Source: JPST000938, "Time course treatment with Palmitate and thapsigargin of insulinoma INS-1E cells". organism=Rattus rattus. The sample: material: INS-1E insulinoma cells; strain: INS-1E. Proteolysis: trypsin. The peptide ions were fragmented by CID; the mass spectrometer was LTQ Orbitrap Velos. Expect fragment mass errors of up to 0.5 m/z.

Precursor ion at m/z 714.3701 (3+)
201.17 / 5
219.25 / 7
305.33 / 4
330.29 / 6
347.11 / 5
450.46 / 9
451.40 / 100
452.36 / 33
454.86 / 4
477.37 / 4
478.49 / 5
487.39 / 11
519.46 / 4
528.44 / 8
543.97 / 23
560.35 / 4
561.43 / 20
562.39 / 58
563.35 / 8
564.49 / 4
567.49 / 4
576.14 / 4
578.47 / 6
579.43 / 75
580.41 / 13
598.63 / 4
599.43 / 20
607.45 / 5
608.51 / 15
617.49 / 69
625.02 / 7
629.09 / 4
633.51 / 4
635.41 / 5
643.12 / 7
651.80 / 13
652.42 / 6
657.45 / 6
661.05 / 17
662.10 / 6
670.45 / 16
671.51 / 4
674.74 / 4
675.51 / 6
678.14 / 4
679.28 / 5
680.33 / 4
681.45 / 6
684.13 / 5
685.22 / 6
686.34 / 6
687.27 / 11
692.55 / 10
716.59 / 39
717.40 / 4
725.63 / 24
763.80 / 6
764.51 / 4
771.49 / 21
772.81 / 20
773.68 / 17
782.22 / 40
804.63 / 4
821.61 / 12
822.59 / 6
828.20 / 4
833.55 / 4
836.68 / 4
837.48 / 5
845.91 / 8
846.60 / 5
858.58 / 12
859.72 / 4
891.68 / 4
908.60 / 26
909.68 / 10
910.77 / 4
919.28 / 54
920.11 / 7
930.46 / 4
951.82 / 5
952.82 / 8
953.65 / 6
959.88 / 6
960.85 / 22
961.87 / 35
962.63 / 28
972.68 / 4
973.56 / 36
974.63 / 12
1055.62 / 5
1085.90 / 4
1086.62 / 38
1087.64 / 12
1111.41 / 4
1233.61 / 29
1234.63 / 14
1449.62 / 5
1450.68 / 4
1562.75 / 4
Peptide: [iTRAQ8plex]-FM[Oxidation]ATSDLM[Oxidation]SELQK[iTRAQ8plex]
Match probability: 99%
PTMs: an iTRAQ 8-plex tag on the N-terminus, oxidation on M2, oxidation on M8 and an iTRAQ 8-plex tag on K13 | Monoisotopic mass: 2140.1006 Da | Error: -5.6 ppm | Cleavages seen: 11 of 12 | Protein match: Cullin-associated NEDD8-dissociated protein 2 (Cand2, Q9R0L4) | Location: 62-74 | Neutral mass: 2140.088 Da | Residues the ladder does not order: F1-M2
Fragment annotation: 451.40 y1; 579.43 y2; 692.55 y3; 821.61 y4; 908.60 y5; 454.86 y5²⁺; 1055.62 y6; 528.44 y6²⁺; 599.43 b2; 670.45 b3; 771.49 b4; 858.58 b5; 973.56 b6; 487.39 b6²⁺; 1086.62 b7; 543.97 b7²⁺; 1233.61 b8; 617.49 b8²⁺; 661.05 b9²⁺; 725.63 b10²⁺; 1562.75 b11; 782.22 b11²⁺; 561.43 y2-H2O; 562.39 y2-NH3; 675.51 y3-NH3; 608.51 b8-H2O²⁺; 651.80 b9-H2O²⁺; 716.59 b10-H2O²⁺; 563.35 y2-NH3 iso1; 580.41 y2 iso1; 671.51 b3 iso1; 822.59 y4 iso1; 859.72 b5 iso1; 909.68 y5 iso1; 974.63 b6 iso1; 1087.64 b7 iso1; 1234.63 b8 iso1